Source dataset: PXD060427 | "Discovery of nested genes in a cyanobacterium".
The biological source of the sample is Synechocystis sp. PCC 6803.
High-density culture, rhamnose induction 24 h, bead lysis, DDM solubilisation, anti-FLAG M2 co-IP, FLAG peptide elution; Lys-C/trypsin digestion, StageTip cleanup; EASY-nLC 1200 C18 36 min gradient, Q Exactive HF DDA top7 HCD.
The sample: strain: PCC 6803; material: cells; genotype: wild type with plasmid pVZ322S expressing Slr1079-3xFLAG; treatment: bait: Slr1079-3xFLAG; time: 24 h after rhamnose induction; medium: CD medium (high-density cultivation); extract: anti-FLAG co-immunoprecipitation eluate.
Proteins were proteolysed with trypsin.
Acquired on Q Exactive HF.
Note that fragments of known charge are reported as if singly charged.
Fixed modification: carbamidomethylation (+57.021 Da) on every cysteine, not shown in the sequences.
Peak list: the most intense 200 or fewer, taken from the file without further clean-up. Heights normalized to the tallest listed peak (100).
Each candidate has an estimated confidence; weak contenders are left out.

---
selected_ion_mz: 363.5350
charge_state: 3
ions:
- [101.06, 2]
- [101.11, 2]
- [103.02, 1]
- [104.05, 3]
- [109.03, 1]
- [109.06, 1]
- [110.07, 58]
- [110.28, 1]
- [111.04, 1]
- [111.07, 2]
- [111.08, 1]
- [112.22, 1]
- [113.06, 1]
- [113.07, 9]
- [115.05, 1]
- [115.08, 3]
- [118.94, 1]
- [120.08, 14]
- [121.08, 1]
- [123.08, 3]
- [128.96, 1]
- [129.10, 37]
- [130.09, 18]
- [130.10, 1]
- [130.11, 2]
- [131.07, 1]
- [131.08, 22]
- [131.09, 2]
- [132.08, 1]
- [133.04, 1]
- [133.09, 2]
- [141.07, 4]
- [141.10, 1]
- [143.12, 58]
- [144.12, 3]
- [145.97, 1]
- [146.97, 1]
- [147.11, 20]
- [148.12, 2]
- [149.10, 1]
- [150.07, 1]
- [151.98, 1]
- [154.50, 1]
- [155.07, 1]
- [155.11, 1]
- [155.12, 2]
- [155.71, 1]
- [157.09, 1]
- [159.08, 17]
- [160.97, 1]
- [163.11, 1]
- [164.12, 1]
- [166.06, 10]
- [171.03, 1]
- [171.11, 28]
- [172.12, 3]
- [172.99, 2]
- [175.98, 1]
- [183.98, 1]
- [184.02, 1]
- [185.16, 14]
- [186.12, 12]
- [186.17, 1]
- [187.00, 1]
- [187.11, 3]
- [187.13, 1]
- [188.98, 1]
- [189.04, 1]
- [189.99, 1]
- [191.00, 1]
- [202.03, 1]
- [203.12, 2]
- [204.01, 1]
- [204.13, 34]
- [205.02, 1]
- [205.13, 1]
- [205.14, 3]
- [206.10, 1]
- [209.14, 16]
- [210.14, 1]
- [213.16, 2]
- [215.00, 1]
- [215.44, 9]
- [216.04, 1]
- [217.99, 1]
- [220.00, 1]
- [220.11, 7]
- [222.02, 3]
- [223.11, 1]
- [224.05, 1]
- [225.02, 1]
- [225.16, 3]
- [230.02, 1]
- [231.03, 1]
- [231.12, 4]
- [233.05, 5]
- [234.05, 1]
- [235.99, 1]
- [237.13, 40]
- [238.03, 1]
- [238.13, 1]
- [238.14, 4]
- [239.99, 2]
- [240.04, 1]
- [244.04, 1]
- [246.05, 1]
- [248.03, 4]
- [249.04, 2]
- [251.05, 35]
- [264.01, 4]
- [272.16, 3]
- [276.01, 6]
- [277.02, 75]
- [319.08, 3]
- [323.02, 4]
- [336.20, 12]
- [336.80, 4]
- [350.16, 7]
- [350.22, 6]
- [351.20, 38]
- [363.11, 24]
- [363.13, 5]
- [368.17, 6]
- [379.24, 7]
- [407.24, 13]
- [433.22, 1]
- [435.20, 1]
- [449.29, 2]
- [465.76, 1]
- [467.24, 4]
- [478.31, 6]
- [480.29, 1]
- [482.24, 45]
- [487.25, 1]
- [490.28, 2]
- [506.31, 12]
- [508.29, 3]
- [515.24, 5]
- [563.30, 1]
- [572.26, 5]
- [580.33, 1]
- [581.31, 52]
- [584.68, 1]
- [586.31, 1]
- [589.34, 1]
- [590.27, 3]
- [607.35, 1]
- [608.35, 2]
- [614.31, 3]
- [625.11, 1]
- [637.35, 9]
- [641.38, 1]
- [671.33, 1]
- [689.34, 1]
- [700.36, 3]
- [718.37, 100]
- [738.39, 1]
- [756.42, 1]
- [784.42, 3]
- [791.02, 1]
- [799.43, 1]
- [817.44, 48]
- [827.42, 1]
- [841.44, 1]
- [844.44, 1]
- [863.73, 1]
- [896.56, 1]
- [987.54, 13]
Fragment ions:
147.11	y1 +K
204.13	y2 +G
351.20	y3 +F
482.24	y4 +M
581.31	y5 +V
718.37	y6 +H
817.44	y7 +V
465.76	y8^2 +I
987.54	y9 +G
159.08	b2 +TG
272.16	b3 +I
508.29	b5 +VH
607.35	b6 +V
738.39	b7 +M
129.10	y1-H2O
130.09	y1-NH3
186.12	y2-H2O
187.11	y2-NH3
141.07	b2-H2O
490.28	b5-H2O
589.34	b6-H2O
131.08	a2
480.29	a5
143.12	int. GI-CO
171.11	int. GI
185.16	int. IV-CO
203.12	int. VM-CO
209.14	int. VH-CO
213.16	int. IV
231.12	int. VM
237.13	int. VH
336.20	int. VHV
350.22	int. IVH
368.17	int. HVM
407.24	int. GIVH
435.20	int. VMFG
449.29	int. IVHV
467.24	int. VHVM
515.24	int. HVMF
101.11	immonium K
104.05	immonium M
110.07	immonium H
120.08	immonium F
111.07	immonium H iso1
121.08	immonium F iso1
130.11	y1-H2O iso1
132.08	a2 iso1
144.12	int. GI-CO iso1
148.12	y1 iso1
172.12	int. GI iso1
186.17	int. IV-CO iso1
205.14	y2 iso1
210.14	int. VH-CO iso1
238.14	int. VH iso1
Likeliest peptide: TGIVHVMFGK, secure, 99%
Formula: C50H81N13O12S
Monoisotopic mass: 1087.5848 Da
Precursor mass error: -1.5 ppm
Intensity explained: 70%
Bond coverage: 9 of 9
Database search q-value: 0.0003
Protein match: Large ribosomal subunit protein uL1 (rplA, P36236)
Location: 169-178
Measured neutral mass: 1087.583 Da
Order taken from the database: none